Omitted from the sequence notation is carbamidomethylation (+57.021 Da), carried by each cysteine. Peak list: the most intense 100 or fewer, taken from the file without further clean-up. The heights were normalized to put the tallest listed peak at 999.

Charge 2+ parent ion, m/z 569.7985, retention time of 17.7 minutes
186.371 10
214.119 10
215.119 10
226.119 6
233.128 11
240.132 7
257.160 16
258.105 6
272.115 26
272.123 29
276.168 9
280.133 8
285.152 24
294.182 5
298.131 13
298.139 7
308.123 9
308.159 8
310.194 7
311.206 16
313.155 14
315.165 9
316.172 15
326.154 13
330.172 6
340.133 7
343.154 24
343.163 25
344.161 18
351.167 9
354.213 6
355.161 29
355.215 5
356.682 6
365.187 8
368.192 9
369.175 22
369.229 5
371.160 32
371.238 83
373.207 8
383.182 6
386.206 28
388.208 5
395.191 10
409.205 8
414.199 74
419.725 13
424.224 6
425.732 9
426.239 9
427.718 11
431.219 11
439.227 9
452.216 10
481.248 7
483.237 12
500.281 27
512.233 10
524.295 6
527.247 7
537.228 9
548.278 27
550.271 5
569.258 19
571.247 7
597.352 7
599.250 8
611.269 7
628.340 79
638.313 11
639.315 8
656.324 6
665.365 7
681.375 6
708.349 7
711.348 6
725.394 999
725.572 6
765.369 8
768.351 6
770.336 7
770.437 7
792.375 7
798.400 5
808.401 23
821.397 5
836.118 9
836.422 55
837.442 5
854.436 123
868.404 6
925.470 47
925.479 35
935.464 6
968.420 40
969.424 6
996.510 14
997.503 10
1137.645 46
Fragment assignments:
- 371.238: y3 +PVR
- 500.281: y4 +E
- 628.340: y6 +GA
- 725.394: y7 +P
- 854.436: y8 +E
- 427.718: y8(2+)
- 925.470: y9 +A
- 996.510: y10 +A
- 214.119: b3 +AAA
- 285.152: b4 +A
- 414.199: b5 +E
- 768.351: b9
- 257.160: y2-NH3
- 354.213: y3-NH3
- 836.422: y8-H2O
- 226.119: int PGA
- 272.123: int AAE
- 298.139: int AEP
- 343.163: int AAAE
- 355.161: int AEPG
- 369.175: int AAEP
- 452.216: int PGAEP
Ranked matches:
1. AAAAEPGAEPVR [confident]
Formula: C48H79N15O17; Monoisotopic mass: 1137.5778 Da; Error: +4.0 ppm; Cleavages seen: 7 of 11; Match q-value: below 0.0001; Protein match: SAM-dependent methyltransferase (CCNA_02530, A0A0H3CA07); Taxon: Caulobacter vibrioides; Stretches of unproven order: G7-A8, P10-R12

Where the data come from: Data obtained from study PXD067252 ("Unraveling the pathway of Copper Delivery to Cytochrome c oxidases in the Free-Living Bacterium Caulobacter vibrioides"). Taxon: Caulobacter vibrioides NA1000. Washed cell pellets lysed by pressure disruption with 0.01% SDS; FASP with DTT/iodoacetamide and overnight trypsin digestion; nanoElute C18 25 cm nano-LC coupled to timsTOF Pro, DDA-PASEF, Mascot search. The sample: strain: NA1000; material: whole cells. Protease: trypsin. Run on timsTOF Pro.